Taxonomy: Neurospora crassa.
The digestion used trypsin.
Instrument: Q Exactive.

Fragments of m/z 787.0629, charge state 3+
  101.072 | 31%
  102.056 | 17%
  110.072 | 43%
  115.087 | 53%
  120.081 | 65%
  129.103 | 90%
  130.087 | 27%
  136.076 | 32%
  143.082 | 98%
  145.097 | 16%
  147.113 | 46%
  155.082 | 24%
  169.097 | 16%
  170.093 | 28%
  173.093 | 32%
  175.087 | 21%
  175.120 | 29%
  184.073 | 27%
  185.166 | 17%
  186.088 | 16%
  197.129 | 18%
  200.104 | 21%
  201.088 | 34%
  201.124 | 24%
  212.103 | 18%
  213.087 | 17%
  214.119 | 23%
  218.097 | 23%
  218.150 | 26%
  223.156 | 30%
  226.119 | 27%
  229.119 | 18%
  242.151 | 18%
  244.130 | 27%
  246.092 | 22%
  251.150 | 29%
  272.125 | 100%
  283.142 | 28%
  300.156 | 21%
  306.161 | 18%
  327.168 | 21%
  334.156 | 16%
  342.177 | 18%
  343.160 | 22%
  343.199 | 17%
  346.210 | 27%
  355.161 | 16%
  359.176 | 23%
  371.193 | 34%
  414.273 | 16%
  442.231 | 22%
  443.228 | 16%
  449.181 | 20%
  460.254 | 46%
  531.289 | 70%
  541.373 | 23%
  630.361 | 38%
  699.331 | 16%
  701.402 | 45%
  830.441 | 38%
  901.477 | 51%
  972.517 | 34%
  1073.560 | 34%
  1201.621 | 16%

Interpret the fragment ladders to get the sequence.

The precursor, m/z 787.0629 with charge state 3+, has neutral mass 2358.167 Da.

y ions, from the C-terminus, starting at water plus a proton (19.018):
y1 147.113: +128.095 = K
y2 218.150: +71.037 = A
y? 346.210: +128.060 = a gap that could be Q, or A + G
y? 460.254: +114.044 = N
y? 531.289: +71.035 = A
y? 630.361: +99.072 = V
y? 701.402: +71.041 = A
y? 830.441: +129.039 = E
y? 901.477: +71.036 = A
y? 972.517: +71.040 = A
y? 1073.560: +101.043 = T
y? 1201.621: +128.061 = Q
Intact peptide (MH+) less the final y ion: 1157.55 = an unresolved gap

The b ladder begins at 1.007 (a proton) and is read from the N-terminus:
b2 143.082: +142.075 = a gap consistent with A + A
b3 272.125: +129.043 = E
b4 371.193: +99.068 = V
b5 442.231: +71.038 = A

Across the two ladders, b 442.231 to the complement of y 1201.621: 716.33 = an unresolved gap

From these steps alone: <142.075>EVA<716.33>QTAAEAVAN<128.060>AK.

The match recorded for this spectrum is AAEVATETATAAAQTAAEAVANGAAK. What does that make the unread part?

Gap 142.075 -> AA (142.074)
Gap 716.33 -> TETATAAA (716.334)
Gap 128.060 -> GA (128.059)
Whole peptide: calculated 2358.166 Da, measured 2358.167.

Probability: 0.99
Identified fragments:
  101.072 Imm-Q
  102.056 Imm-E
  115.087 a2
  129.103 y1-H2O
  130.087 y1-NH3
  143.082 b2
  145.097 y3^2+
  147.113 y1
  155.082 internal-AT-H2O
  173.093 internal-AT
  186.088 internal-AN
  200.104 internal-AQ
  201.088 internal-AE
  201.124 y2-NH3
  214.119 internal-AAA
  218.150 y2
  229.119 internal-EV
  242.151 internal-AVA
  244.130 a3
  272.125 b3
  300.156 internal-AEV
  342.177 internal-AAAQ
  343.160 internal-AAEA
  343.199 a4
  346.210 y4
  371.193 b4
  442.231 b5
  443.228 y5-NH3
  460.254 y5
  531.289 y6
  630.361 y7
  701.402 y8
  830.441 y9
  901.477 y10
  972.517 y11
  1073.560 y12
  1201.621 y13